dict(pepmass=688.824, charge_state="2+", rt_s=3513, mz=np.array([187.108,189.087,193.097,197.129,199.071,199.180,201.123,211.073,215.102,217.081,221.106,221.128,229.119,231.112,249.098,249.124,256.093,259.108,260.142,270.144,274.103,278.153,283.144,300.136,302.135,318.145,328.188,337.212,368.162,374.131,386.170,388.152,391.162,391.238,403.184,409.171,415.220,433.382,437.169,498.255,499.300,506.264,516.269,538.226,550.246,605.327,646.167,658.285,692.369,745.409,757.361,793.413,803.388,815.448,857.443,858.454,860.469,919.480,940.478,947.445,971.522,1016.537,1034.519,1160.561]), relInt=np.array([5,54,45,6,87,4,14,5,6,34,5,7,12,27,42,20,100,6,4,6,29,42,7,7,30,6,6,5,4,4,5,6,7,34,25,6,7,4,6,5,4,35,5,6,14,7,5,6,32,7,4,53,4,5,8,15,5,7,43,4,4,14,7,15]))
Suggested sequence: DTGYFTSVDLMK
How sure: 99%
Modifications: none
Elemental formula: C61H93N13O21S
Calculated monoisotopic mass: 1375.6330 Da
Intensity explained: 71%
Bonds covered: 9 of 11
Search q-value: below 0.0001
From protein: EF-hand domain-containing protein (LMXM_08_1120, E9AMI2)
Position in protein: 683-694
Protein's organism: Leishmania mexicana
Precursor neutral mass: 1375.633 Da
Order taken from the database: D1-T2, M11-K12
Peak identities: 278.153 -> y2; 391.238 -> y3; 506.264 -> y4; 605.327 -> y5; 692.369 -> y6; 793.413 -> y7; 940.478 -> y8; 1160.561 -> y10; 217.081 -> b2; 274.103 -> b3; 437.169 -> b4; 260.142 -> y2-H2O; 199.071 -> b2-H2O; 256.093 -> b3-H2O; 189.087 -> a2; 409.171 -> a4; 187.108 -> SV internal; 201.123 -> DL-CO internal; 215.102 -> VD internal; 221.128 -> FT-CO internal; 229.119 -> DL internal; 231.112 -> FT-H2O internal; 249.124 -> FT internal; 302.135 -> SVD internal; 328.188 -> VDL internal; 368.162 -> GYF internal; 403.184 -> TSVD internal; 415.220 -> SVDL internal

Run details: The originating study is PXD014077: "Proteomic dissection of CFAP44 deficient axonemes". Material from Leishmania mexicana MHOM/GT/2001/U1103 was analysed. Experimental condition: strain: MHOM/GT/2001/U1103 Cas9 T7; material: flagellar skeletons (axonemes) of promastigotes; genotype: parental (Cas9 T7); extract: detergent- and salt-insoluble flagellar skeleton fraction. Digestion was done with trypsin. Mass spectrometer: Q Exactive. Fragmentation method: HCD.